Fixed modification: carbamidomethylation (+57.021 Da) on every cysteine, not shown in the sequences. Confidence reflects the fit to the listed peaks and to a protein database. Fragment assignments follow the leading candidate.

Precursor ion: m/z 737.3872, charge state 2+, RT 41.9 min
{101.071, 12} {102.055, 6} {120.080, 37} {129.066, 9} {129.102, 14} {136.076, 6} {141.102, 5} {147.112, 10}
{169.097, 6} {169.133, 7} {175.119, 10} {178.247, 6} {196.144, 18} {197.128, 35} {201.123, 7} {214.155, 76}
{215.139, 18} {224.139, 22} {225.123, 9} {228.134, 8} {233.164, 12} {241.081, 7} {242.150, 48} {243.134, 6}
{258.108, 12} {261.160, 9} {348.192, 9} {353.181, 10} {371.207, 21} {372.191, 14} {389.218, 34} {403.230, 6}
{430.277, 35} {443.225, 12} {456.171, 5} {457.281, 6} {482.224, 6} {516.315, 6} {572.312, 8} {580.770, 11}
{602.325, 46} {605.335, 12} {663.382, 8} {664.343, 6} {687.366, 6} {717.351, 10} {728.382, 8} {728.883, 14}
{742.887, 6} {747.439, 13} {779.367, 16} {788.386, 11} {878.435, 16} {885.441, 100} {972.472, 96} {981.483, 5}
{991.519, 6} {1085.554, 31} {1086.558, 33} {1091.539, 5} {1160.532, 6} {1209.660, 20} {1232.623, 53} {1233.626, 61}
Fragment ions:
  175.119 y1
  430.277 y4
  602.325 y6
  717.351 y7
  788.386 y8
  885.441 y9
  443.225 y9^2+
  972.472 y10
  1085.554 y11
  1232.623 y12
  242.150 b2
  389.218 b3
  224.139 b2-18
  225.123 b2-17
  371.207 b3-18
  372.191 b3-17
  572.312 b5-17
  101.071 a1
  214.155 a2
  728.382 parent-18^2+
  141.102 PA-28 internal
  169.097 PA internal
  201.123 IS internal
  233.164 IF-28 internal
  261.160 IF internal
  348.192 FIS internal
  456.171 PADGD internal
  120.080 imm(F)
  728.883 parent-18^2+ isotope
  1086.558 y11 isotope
  1233.626 y12 isotope
Best match: QIFISPADGDLAAR
Match confidence: confident, 99%
Alternatives: nothing close
Mods: none; Formula: C65H104N18O21; Monoisotopic mass: 1472.7623 Da; Mass error: -1.7 ppm; Share of listed intensity explained: 72%; Backbone bonds with an ion: 9 of 13; Neutral mass: 1472.760 Da
Probably co-isolated: LGEHNIDVLEGNEQFINAAK, charge 3, m/z 737.70; its peaks: y1 147.112, y4 403.230, y5 516.315, y6 663.382, b6 664.343, b7 779.367, b8 878.435, b9 991.519, y10 1091.539

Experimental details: Biological source: Prevotella intermedia ATCC 25611 = DSM 20706. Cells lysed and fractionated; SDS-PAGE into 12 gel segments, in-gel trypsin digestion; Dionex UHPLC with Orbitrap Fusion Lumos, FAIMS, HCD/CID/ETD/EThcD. The sample: strain: ATCC 25611. The peptides result from digestion with trypsin. Instrument of acquisition: Orbitrap Fusion Lumos.